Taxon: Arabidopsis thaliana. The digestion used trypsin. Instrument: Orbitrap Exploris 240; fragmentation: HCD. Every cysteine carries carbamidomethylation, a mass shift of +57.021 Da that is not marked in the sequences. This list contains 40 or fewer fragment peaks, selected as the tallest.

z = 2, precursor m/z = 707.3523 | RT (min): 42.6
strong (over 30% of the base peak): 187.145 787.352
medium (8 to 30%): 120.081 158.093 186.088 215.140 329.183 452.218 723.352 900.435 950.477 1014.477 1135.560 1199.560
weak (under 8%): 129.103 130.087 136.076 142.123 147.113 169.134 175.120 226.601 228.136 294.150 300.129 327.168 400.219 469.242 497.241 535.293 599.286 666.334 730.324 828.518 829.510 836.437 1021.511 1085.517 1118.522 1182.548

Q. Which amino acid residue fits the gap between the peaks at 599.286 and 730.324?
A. A gap of 131.038 fits methionine (M), residue mass 131.040.

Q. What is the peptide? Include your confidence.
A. TINANIGMFGTM(ox)K
Estimated probability: 99%

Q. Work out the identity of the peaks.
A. 147.113 (y1), 294.150 (y2), 452.218 (y4), 599.286 (y5), 730.324 (y6), 787.352 (y7), 900.435 (y8), 1014.477 (y9), 1085.517 (y10), 1199.560 (y11), 215.140 (b2), 329.183 (b3), 400.219 (b4), 129.103 (y1-H2O), 130.087 (y1-NH3), 535.293 (y5-CH4SO), 666.334 (y6-CH4SO), 723.352 (y7-CH4SO), 836.437 (y8-CH4SO), 950.477 (y9-CH4SO), 1021.511 (y10-CH4SO), 1135.560 (y11-CH4SO), 497.241 (b5-NH3), 187.145 (a2), 158.093 (int. NA-CO), 186.088 (int. NA), 228.136 (int. IN), 300.129 (int. NAN), 120.081 (immonium F)

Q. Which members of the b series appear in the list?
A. b2, b3 and b4.

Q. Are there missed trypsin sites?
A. There are none.

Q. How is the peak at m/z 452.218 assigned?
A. That peak, m/z 452.218, is y4: the last 4 residues (GTMK), charge 1+.